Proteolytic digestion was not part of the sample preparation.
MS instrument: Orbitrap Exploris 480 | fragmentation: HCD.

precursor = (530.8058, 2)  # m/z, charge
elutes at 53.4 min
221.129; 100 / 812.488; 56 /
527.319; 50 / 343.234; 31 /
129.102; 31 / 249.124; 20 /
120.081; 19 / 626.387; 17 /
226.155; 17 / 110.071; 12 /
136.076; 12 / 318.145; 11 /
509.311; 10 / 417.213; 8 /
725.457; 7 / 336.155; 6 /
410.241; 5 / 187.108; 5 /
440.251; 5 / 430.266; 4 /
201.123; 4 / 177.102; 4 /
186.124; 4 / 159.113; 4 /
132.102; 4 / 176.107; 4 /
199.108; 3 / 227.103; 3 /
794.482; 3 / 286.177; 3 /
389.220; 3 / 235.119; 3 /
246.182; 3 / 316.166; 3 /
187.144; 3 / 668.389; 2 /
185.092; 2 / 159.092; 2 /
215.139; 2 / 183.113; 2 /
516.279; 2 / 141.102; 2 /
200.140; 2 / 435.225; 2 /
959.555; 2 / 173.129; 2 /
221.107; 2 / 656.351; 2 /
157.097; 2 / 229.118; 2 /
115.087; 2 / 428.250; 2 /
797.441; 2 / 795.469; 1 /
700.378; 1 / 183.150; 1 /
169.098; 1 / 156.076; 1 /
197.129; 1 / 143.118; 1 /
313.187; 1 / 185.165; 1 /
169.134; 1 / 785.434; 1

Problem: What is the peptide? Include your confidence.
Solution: TFSVVPSPKV (prob. 99%)

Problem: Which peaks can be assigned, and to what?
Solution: 246.182 [y2] | 343.234 [y3] | 430.266 [y4] | 527.319 [y5] | 626.387 [y6] | 725.457 [y7] | 812.488 [y8] | 959.555 [y9] | 249.124 [b2] | 336.155 [b3] | 435.225 [b4] | 509.311 [y5-H2O] | 794.482 [y8-H2O] | 795.469 [y8-NH3] | 318.145 [b3-H2O] | 417.213 [b4-H2O] | 516.279 [b5-H2O] | 221.129 [a2] | 157.097 [internal PS-CO] | 159.113 [internal SV-CO] | 169.098 [internal SV-H2O] | 169.134 [internal VP-CO] | 185.092 [internal PS] | 187.108 [internal SV] | 197.129 [internal VP] | 226.155 [internal PK] | 286.177 [internal SVV] | 313.187 [internal SPK] | 410.241 [internal PSPK] | 120.081 [F immonium]